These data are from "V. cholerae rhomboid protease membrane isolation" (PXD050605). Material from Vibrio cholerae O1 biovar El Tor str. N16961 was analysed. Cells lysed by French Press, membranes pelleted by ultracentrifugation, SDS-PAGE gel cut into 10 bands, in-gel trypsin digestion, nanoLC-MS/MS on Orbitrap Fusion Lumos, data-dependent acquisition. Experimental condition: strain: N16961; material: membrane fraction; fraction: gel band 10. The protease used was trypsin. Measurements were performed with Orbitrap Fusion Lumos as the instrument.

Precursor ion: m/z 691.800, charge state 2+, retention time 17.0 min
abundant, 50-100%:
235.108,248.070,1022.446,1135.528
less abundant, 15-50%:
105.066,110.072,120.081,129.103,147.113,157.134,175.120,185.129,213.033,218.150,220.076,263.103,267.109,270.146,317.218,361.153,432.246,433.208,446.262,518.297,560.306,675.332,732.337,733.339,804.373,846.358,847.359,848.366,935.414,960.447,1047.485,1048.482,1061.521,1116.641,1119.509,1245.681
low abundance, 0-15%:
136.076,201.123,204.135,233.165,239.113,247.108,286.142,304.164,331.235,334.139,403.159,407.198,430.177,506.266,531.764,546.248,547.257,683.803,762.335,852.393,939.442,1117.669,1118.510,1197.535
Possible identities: {"SC(cam)LSMEDGGDIAK": 0.99}
Molecular formula: C54H91N15O23S2 | Calculated monoisotopic mass: 1381.5854 Da | Share of listed intensity explained: 38% | Protein match: Flagellar secretion chaperone FliS (fliS, Q9KQ65)
Identified fragments:
129.103,y1-H2O
147.113,y1
201.123,y2-NH3
218.150,y2
220.076,a2
248.070,b2
286.142,internal GDI
331.235,y3
361.153,b3
430.177,b4-H2O
446.262,y4
560.306,y6
675.332,y7
804.373,y8
935.414,y9
1022.446,y10
1118.510,y11-NH3
1119.509,y11-NH3 isotope
1135.528,y11